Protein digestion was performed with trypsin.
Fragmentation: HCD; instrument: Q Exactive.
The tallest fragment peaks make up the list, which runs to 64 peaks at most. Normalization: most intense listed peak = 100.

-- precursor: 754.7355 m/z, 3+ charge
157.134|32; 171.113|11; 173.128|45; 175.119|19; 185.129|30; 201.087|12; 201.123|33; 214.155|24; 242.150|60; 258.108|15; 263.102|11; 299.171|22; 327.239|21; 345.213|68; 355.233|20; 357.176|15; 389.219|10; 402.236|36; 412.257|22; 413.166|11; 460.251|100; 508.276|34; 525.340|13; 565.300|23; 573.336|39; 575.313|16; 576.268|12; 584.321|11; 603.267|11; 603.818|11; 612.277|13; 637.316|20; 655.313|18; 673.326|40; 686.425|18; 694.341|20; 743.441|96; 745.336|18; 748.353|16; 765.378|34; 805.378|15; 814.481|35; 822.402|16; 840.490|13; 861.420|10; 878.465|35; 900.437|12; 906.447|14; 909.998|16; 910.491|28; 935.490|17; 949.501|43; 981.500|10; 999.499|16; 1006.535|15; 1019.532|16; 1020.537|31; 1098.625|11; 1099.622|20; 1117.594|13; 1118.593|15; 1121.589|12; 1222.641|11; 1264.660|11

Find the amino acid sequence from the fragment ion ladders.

The precursor at m/z 754.7355, charge 3+, has a neutral mass of 2261.185 Da.

The y series goes from the C-terminus, and its starting value is water plus a proton (19.018):
y? 345.213: +326.195 = a gap that this step does not resolve
y? 508.276: +163.063 = Y
y? 637.316: +129.040 = E
y? 765.378: +128.062 = Q
y? 878.465: +113.087 = L/I
y? 949.501: +71.036 = A
y? 1020.537: +71.036 = A
y? 1121.589: +101.052 = T
y? 1222.641: +101.052 = T
Gap between the last y ion and the whole peptide (MH+): 1039.55 = a gap that this step does not resolve

b series, read from the N-terminus, beginning at a proton (1.007):
b1 171.113: +170.106 = L/I with the terminal +57.02
b2 242.150: +71.037 = A
b3 299.171: +57.021 = G
b4 412.257: +113.086 = L/I
b5 525.340: +113.083 = L/I
b? 840.490: +315.150 = a gap that this step does not resolve

b 840.490 plus y 1222.641 differs from the neutral mass plus two protons by 200.07 = maybe A + E; order not shown

Combined: [Carbamidomethyl]-LAGLL{315.150}{200.07}TTAALQEY{326.195}. These steps give only the mass of each gap. L = Leu or Ile.

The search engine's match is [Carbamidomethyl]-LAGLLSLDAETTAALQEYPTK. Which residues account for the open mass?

- SLD: calculated 315.143, observed 315.150
- AE: calculated 200.080, observed 200.07
- PTK: calculated 326.195, observed 326.195
Total: 2261.179 Da calculated, 2261.185 Da from the precursor.

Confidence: 0.85
Peak annotations:
171.113  b1
214.155  a2
242.150  b2
299.171  b3
345.213  y3
355.233  internal AGLL
412.257  b4
508.276  y4
525.340  b5
637.316  y5
748.353  y6-17
765.378  y6
840.490  b8
878.465  y7
949.501  y8
1020.537  y9
1121.589  y10
1222.641  y11